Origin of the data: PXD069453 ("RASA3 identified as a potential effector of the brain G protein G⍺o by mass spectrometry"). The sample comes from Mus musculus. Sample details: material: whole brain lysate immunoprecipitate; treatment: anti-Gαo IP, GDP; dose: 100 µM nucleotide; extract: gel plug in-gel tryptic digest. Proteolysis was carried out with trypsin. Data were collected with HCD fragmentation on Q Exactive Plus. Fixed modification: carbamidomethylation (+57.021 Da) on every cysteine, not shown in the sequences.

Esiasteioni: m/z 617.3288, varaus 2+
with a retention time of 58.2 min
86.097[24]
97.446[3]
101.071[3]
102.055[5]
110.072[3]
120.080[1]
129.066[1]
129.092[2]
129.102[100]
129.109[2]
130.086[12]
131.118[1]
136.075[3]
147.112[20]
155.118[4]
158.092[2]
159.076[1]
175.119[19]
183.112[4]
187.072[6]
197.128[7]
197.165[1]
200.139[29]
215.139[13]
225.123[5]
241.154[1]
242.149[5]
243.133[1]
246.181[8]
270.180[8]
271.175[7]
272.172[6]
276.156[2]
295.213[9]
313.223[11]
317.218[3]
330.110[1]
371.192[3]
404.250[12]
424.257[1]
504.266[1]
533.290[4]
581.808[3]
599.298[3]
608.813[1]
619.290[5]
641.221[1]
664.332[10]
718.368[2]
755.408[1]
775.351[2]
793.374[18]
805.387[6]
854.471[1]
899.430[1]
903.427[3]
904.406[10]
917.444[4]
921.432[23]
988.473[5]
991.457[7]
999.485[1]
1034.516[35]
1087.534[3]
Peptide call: AKLQEMESAVK (very high)
Modified residues: none
Calculated monoisotopic mass: 1232.6435 Da
Explained intensity: 74%
Backbone bonds with an ion: 10 of 10
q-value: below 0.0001
From protein: Myosin-9 (Myh9, Q8VDD5)
Observed mass: 1232.643 Da
Interpreted peaks: 86.097 -> immonium L/I, 101.071 -> immonium Q, 102.055 -> immonium E, 129.102 -> y1-H2O, 130.086 -> y1-NH3, 147.112 -> y1, 159.076 -> int. SA, 183.112 -> b2-NH3, 200.139 -> b2, 242.149 -> int. LQ, 246.181 -> y2, 295.213 -> b3-H2O, 313.223 -> b3, 317.218 -> y3, 371.192 -> int. LQE, 404.250 -> y4, 424.257 -> b4-NH3, 533.290 -> y5, 581.808 -> y10++, 608.813 -> p-NH3++, 664.332 -> y6, 793.374 -> y7, 899.430 -> b8-H2O, 903.427 -> y8-H2O, 904.406 -> y8-NH3, 917.444 -> b8, 921.432 -> y8, 988.473 -> b9, 1034.516 -> y9, 1087.534 -> b10